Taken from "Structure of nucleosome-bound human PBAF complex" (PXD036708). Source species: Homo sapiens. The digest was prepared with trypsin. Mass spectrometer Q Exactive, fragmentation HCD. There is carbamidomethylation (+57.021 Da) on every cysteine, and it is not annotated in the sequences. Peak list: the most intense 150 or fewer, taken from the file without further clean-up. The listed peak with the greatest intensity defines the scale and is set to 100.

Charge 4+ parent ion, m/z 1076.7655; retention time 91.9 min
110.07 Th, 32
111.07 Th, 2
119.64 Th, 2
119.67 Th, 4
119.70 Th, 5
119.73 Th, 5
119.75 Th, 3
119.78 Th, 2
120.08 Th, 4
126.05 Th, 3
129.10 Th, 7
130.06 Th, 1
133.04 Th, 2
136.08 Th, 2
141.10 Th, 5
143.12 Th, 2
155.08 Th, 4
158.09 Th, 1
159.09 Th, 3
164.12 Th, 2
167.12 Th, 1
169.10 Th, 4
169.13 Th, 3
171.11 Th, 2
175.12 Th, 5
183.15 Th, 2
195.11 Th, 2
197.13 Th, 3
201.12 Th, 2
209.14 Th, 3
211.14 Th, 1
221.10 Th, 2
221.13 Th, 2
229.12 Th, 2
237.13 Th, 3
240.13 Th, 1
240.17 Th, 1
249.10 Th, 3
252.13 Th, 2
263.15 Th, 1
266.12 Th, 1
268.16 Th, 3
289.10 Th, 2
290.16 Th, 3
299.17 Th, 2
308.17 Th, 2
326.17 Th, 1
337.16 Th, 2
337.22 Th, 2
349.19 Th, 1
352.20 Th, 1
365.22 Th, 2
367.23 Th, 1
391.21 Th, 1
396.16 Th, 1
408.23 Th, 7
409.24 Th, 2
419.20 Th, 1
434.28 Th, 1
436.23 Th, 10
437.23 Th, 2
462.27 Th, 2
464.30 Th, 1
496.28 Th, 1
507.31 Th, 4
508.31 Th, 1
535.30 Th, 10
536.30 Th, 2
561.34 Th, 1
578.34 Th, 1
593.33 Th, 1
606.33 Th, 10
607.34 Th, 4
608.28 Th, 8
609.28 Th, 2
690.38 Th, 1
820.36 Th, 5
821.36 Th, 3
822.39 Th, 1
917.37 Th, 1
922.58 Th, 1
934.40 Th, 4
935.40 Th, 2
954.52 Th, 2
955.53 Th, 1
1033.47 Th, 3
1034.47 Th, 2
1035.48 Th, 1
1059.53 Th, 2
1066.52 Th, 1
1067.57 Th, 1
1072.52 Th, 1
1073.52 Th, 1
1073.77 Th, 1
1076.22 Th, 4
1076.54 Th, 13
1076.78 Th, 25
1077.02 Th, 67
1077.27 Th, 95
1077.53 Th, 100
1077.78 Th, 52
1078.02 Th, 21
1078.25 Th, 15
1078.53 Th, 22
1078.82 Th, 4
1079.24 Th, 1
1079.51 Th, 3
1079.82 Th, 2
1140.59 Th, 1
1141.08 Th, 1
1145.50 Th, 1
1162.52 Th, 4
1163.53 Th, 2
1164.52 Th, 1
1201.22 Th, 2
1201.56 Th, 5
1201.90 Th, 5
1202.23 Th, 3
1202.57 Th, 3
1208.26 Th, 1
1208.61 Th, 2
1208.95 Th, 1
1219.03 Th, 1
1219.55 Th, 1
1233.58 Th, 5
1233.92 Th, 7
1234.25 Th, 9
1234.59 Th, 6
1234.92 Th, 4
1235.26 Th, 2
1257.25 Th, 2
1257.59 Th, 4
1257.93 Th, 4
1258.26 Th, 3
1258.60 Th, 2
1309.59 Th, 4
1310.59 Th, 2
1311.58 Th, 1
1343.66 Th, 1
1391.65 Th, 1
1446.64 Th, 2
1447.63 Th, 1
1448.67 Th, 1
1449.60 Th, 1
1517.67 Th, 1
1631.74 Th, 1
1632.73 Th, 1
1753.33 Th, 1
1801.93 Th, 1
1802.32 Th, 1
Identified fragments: 175.12 [y_1], 608.28 [y_5], 820.36 [y_7], 934.40 [y_8], 1033.47 [y_9], 1162.52 [y_10], 1309.59 [y_11], 1446.64 [y_12], 1517.67 [y_13], 1631.74 [y_14], 1145.50 [y_19²⁺], 1219.03 [y_20²⁺], 1201.22 [y_31³⁺], 1233.58 [y_32³⁺], 1257.25 [y_33³⁺], 171.11 [b_2], 299.17 [b_3], 436.23 [b_4], 535.30 [b_5], 606.33 [b_6], 352.20 [b_7²⁺], 954.52 [b_10], 158.09 [y_1-NH3], 917.37 [y_8-NH3], 419.20 [b_4-NH3], 143.12 [a_2], 408.23 [a_4], 507.31 [a_5], 1072.52 [p-NH3⁴⁺], 141.10 [internal AP-CO], 155.08 [internal PG], 167.12 [internal PP-CO], 169.10 [internal AP], 195.11 [internal PP], 201.12 [internal VE-CO], 209.14 [internal HV-CO], 229.12 [internal VE], 237.13 [internal HV], 252.13 [internal PPG], 268.16 [internal VAP], 289.10 [internal CQ], 308.17 [internal HVA], 337.16 [internal AQH], 349.19 [internal PPPG], 365.22 [internal VAPP], 367.23 [internal PGIV], 462.27 [internal PPPGI], 496.28 [internal PGIVE], 561.34 [internal PPPGIV], 110.07 [imm(H)], 120.08 [imm(F)], 133.04 [imm(C(cam))], 159.09 [imm(W)], 111.07 [imm(H) M+1], 409.24 [a_4 M+1], 437.23 [b_4 M+1], 508.31 [a_5 M+1], 536.30 [b_5 M+1], 607.34 [b_6 M+1], 609.28 [y_5 M+1], 821.36 [y_7 M+1], 935.40 [y_8 M+1], 955.53 [b_10 M+1], 1034.47 [y_9 M+1], 1035.48 [y_9 M+2], 1163.53 [y_10 M+1], 1164.52 [y_10 M+2], 1201.56 [y_31³⁺ M+1], 1201.90 [y_31³⁺ M+2], 1202.23 [y_31³⁺ M+3], 1233.92 [y_32³⁺ M+1], 1234.25 [y_32³⁺ M+2], 1234.59 [y_32³⁺ M+3], 1257.59 [y_33³⁺ M+1], 1257.93 [y_33³⁺ M+2], 1258.26 [y_33³⁺ M+3], 1310.59 [y_11 M+1], 1311.58 [y_11 M+2], 1447.63 [y_12 M+1], 1632.73 [y_14 M+1]
Best hit: VAQHVAPPPGIVEIDSEKFACQWLNAHFEVNPDCSVSR
Match confidence: 90%
Monoisotopic mass: 4303.0579 Da; Precursor mass error: -5.8 ppm; Cleavages seen: 19 of 37; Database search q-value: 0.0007; Protein's organism: Homo sapiens; Neutral mass: 4303.033 Da; Stretches of unproven order: V1-A2, P8-G10, I11-K18, A20-L24, P32-D33, C34-S37